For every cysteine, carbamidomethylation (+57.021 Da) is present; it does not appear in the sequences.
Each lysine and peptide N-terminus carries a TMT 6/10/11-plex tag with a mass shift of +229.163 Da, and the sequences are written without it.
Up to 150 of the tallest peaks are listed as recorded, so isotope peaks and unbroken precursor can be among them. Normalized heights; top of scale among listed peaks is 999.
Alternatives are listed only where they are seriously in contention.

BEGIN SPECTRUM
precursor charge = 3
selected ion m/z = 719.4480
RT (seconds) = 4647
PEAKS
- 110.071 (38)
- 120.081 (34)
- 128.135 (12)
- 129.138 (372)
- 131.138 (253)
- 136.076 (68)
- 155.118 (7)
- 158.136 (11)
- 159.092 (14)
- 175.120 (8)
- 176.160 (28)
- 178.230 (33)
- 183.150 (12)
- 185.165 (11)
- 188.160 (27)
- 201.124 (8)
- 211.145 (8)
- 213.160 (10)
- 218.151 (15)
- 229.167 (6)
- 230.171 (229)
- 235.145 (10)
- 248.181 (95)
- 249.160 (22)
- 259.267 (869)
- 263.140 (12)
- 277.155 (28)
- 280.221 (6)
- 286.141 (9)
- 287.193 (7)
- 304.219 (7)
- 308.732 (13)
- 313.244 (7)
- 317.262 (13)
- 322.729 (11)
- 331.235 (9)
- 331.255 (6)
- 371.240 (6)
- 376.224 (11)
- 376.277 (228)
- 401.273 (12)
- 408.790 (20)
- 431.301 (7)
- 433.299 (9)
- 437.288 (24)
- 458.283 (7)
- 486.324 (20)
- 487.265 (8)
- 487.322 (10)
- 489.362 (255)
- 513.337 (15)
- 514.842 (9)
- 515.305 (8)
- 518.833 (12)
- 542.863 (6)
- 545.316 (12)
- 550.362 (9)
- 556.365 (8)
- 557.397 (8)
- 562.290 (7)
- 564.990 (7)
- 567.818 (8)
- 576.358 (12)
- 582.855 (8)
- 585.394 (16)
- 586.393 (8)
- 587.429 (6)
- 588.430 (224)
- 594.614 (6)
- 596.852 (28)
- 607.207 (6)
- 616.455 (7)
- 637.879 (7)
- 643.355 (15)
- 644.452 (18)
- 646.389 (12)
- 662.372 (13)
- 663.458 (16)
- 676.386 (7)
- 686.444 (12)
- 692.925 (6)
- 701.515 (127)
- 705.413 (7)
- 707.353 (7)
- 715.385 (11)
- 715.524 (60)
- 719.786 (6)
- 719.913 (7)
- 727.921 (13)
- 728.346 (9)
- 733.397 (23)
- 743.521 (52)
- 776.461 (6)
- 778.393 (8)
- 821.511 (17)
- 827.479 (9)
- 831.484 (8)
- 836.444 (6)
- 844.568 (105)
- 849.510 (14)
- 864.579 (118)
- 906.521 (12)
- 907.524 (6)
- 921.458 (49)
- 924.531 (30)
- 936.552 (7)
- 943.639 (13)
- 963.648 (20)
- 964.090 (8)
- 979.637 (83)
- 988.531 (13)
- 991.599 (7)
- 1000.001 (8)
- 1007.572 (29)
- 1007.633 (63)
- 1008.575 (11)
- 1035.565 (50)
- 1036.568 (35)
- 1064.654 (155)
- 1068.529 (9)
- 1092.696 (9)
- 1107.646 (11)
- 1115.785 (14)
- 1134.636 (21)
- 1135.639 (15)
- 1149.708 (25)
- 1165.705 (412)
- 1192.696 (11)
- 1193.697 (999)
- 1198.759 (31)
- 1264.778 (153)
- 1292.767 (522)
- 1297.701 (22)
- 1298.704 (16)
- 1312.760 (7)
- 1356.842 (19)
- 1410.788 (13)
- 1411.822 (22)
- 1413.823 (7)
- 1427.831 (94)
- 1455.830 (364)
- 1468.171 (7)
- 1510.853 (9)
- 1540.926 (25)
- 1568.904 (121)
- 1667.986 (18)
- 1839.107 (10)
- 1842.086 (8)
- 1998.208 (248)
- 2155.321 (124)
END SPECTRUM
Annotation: [(1193.70, "b7"), (1292.77, "b8"), (1165.71, "a7"), (129.14, "tag reporter"), (1455.83, "b9"), (489.36, "y2"), (131.14, "tag reporter"), (230.17, "whole tag"), (376.28, "y1"), (588.43, "y3"), (1064.65, "b6"), (1264.78, "a8"), (701.52, "y4"), (1568.90, "b10"), (864.58, "y5"), (844.57, "b4"), (1427.83, "a9"), (979.64, "a5"), (136.08, "imm Y"), (1007.63, "b5"), (715.52, "a3"), (743.52, "b3"), (277.16, "int YL"), (1149.71, "y8"), (1540.93, "a10"), (249.16, "int YL-CO"), (963.65, "y6"), (644.45, "b2"), (1667.99, "b11"), (128.14, "tag reporter"), (263.14, "int VY"), (322.73, "b2++"), (185.17, "int LV-CO"), (376.22, "int VYL"), (235.15, "int VY-CO"), (213.16, "int LV"), (1092.70, "y7"), (286.14, "int GEV"), (201.12, "int VT"), (637.88, "b8-H2O++"), (1413.82, "y10"), (616.46, "a2"), (287.19, "b1")]
Proposed peptides:
1. GKVTYGEVYLVLK (very strong)
Modifications: only the fixed ones
Formula: C94[13C]12H173N18[15N]3O25
Precursor error: -0.2 ppm
Intensity explained: 66%
Cleavages seen: 12 of 12
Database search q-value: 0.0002
Protein: Uncharacterized protein YfkD (yfkD, O34579)
Measured neutral mass: 2155.322 Da
Another precursor seems to contribute: SIDTSMGFTPLAGVAM[Oxidation]GTR, 3+, precursor 719.70. Ions: y1 175.12, b3 545.32, y7 707.35, b5 733.40, y8 778.39, b7 921.46, y10 988.53, b8 1068.53

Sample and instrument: Sample species: Bacillus subtilis PY79. Sample details: strain: PY79; material: mature spores; extract: high pH reversed-phase peptide fraction; fraction: 7. The protease here was trypsin. Data acquired on Orbitrap Fusion.